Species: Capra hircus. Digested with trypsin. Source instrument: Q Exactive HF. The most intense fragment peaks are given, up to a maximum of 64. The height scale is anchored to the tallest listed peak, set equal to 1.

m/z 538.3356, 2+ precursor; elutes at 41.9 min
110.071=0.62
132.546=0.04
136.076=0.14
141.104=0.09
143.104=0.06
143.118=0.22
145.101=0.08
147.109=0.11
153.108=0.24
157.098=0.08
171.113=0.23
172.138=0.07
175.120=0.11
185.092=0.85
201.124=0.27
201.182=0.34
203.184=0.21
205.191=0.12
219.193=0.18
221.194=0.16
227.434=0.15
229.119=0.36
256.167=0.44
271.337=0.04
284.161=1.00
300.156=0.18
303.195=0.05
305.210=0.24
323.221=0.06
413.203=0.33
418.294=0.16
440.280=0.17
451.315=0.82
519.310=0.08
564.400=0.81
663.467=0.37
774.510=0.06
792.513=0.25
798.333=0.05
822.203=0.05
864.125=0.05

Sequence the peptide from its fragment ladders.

The precursor has m/z 538.3356 and charge 2+, which gives a neutral mass of 1074.657 Da.

y series from the C-terminal end, starting value H2O + H+ (19.018):
y1 451.315: +432.297 = K(+304.21)
y2 564.400: +113.085 = L/I
y3 663.467: +99.067 = V
y4 792.513: +129.046 = E
Delta mass, final y ion to intact peptide (MH+): 283.15 = a gap that may be P + W (this step gives no order)

Reading from the N-terminal end, the b series starts at a proton (1.007):
b2 185.092: +184.085 = a gap that may be P + S (this step gives no order)
b3 284.161: +99.069 = V
b4 413.203: +129.042 = E
Difference between MH+ less water and the last b ion: 644.45 = a gap, left open

So far the sequence reads {184.085}VEVLK(itraq8), with masses in place of the unread parts. Leu and Ile weigh the same, so both are written L.

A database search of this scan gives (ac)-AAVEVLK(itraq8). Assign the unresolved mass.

184.085 Da is (ac)-AA, whose residues add up to 184.085.
Peptide mass: 1074.659 Da (calculated).

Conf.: 0.99
Matched peaks:
y1: 451.315
y2: 564.400
y3: 663.467
y4: 792.513
b2: 185.092
b3: 284.161
b4: 413.203
y4-H2O: 774.510
a2: 157.098
a3: 256.167
AV-CO internal: 143.118
AV internal: 171.113
VE-CO internal: 201.124
VE internal: 229.119
AVE internal: 300.156
whole tag: 305.210